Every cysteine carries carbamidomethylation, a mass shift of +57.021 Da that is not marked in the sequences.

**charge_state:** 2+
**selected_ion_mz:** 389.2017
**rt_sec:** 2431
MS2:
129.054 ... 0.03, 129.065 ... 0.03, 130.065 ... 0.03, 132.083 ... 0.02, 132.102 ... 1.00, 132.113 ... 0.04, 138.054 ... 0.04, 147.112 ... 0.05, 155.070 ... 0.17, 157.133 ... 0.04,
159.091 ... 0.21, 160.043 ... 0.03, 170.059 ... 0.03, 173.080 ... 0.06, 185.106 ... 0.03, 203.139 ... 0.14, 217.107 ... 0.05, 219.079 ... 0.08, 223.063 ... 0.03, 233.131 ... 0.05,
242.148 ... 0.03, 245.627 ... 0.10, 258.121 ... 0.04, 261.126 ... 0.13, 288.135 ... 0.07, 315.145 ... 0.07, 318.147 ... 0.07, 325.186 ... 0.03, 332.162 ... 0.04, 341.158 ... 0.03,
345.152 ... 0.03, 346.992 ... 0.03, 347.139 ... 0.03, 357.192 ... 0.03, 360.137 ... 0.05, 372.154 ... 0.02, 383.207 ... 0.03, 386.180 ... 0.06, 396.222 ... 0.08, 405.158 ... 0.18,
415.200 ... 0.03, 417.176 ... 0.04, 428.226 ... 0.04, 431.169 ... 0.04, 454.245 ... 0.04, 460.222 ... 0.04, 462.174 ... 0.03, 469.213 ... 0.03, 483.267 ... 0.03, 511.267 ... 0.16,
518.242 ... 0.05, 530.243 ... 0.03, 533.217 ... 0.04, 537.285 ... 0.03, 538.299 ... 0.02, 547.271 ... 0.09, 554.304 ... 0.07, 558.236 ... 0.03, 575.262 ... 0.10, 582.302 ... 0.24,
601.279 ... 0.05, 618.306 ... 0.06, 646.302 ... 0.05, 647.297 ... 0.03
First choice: WAM[Oxidation]LGAL
Probability correct: 0.95
Chemical formula: C36H56N8O9S; Theoretical neutral mass: 776.3891 Da; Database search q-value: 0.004
Interpreted peaks: 132.102 y1, 159.091 immonium W, 203.139 y2, 242.148 y3-H2O, 258.121 b2, 318.147 int(M[Oxidation]LG), 332.162 int(AM[Oxidation]L), 341.158 b3-CH4SO, 405.158 b3, 454.245 b4-CH4SO, 511.267 b5-CH4SO, 518.242 b4, 547.271 a5, 575.262 b5, 582.302 b6-CH4SO, 618.306 a6, 646.302 b6

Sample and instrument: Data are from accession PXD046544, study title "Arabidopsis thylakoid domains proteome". The origin of the sample is Arabidopsis thaliana. Protease used: trypsin. The instrument in this experiment was Q Exactive; ions were fragmented by HCD.